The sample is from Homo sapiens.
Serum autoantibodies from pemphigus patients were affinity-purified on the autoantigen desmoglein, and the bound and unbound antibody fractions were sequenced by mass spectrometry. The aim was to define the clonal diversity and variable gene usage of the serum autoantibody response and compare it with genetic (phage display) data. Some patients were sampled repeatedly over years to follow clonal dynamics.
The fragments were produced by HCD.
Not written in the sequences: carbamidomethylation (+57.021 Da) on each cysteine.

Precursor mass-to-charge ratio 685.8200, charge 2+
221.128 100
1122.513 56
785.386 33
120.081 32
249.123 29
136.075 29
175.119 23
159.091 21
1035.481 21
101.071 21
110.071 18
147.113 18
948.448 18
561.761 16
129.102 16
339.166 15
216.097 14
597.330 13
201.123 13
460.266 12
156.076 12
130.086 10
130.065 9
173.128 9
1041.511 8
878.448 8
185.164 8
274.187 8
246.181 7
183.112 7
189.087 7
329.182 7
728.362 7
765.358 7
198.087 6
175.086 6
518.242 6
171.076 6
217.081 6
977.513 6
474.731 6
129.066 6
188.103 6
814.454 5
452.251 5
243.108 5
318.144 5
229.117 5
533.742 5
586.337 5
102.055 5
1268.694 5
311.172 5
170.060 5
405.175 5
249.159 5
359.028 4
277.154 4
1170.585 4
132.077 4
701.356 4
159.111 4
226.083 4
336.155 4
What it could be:
  TFSSYGMHWVR (almost certain, 99%)
Modifications: none
Monoisotopic mass: 1369.6237 Da
Intensity explained: 59%
Precursor neutral mass: 1369.625 Da
Residues whose order the peaks leave open: T1-F2
Fragment annotation:
* 221.13 = a2
* 1122.51 = y9
* 785.39 = y6
* 120.08 = immonium F
* 249.12 = b2
* 136.08 = immonium Y
* 175.12 = y1
* 159.09 = immonium W
* 1035.48 = y8
* 110.07 = immonium H
* 948.45 = y7
* 561.76 = y9++
* 597.33 = y4
* 460.27 = y3
* 274.19 = y2
* 728.36 = y5
* 518.24 = y8++
* 474.73 = y7++
* 318.14 = b3-H2O
* 405.18 = b4-H2O
* 336.16 = b3